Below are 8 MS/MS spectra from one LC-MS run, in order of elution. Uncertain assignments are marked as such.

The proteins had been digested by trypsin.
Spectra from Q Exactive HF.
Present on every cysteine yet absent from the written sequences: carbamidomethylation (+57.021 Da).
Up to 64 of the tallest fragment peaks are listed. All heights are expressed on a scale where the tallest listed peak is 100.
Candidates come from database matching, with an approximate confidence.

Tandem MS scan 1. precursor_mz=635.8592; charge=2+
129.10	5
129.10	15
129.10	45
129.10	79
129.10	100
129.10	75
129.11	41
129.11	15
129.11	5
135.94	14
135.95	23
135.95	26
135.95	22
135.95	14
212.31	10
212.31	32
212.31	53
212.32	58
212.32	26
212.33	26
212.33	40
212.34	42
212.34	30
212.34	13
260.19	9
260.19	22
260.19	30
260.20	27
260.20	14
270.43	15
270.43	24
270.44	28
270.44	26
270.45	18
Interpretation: no confident match

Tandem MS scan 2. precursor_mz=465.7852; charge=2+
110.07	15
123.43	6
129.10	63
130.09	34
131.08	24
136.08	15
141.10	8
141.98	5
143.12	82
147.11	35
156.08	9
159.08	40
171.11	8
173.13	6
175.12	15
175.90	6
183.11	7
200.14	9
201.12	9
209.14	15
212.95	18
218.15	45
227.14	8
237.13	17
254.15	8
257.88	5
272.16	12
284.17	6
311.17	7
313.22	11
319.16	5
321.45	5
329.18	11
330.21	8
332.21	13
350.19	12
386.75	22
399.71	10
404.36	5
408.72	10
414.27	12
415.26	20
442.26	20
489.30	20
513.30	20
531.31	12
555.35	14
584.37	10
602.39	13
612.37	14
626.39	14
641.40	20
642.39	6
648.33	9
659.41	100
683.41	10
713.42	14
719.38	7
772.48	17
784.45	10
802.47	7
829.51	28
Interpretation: TGVALVSVGK
Chance of being right: 55%
Lower-ranked matches: other (45%)
Explained peaks:
147.11  y1
489.30  y5
602.39  y6
772.48  y8
386.75  y8++
829.51  y9
415.26  y9++
159.08  b2
329.18  b4
442.26  b5
784.45  b9
129.10  y1-H2O
130.09  y1-NH3
584.37  y6-H2O
311.17  b4-H2O
131.08  a2
414.27  a5

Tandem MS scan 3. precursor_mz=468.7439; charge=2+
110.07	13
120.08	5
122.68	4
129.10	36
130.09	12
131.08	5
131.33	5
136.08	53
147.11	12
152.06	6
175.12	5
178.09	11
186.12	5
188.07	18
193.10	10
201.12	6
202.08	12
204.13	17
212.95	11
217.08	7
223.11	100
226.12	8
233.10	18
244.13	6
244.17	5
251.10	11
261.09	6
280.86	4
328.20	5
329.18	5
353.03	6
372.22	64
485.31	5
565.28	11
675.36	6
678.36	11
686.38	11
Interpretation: SYSNIPAGK
Chance of being right: 85%
Lower-ranked matches: other (15%)
Explained peaks:
147.11  y1
204.13  y2
372.22  y4
686.38  y7
251.10  b2
129.10  y1-H2O
130.09  y1-NH3
186.12  y2-H2O
223.11  a2
202.08  SN internal
226.12  PAG internal
136.08  imm(Y)

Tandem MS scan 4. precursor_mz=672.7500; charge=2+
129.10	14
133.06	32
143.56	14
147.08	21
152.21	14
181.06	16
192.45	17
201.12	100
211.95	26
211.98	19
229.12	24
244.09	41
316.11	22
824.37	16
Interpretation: unknown

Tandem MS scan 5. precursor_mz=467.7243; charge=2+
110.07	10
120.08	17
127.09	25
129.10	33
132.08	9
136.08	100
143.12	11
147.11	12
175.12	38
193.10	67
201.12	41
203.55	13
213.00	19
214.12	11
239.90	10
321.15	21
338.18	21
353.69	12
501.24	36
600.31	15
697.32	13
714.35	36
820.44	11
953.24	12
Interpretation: GYNVYYR
Chance of being right: 95%
Explained peaks:
175.12  y1
338.18  y2
501.24  y3
600.31  y4
714.35  y5
321.15  y2-NH3
697.32  y5-NH3
193.10  a2
214.12  NV internal
136.08  imm(Y)

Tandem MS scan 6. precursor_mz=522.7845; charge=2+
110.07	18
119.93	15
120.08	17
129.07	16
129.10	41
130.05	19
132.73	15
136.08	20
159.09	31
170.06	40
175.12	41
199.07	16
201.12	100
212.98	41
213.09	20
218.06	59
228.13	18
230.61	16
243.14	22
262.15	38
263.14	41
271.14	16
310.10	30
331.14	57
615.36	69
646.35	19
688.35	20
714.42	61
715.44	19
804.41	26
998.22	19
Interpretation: CGIVGAIAQR
Chance of being right: 80%
Lower-ranked matches: other (20%)
Explained peaks:
175.12  y1
615.36  y6
714.42  y7
218.06  b2
331.14  b3
228.13  VGA internal

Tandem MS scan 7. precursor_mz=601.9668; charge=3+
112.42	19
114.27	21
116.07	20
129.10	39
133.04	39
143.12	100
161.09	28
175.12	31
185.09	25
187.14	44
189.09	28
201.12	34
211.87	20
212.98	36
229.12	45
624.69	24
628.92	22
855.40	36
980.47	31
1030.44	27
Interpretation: no confident match

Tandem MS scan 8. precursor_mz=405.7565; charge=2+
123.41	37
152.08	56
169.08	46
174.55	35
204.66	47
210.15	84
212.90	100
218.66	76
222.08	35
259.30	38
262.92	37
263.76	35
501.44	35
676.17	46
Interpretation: no reliable match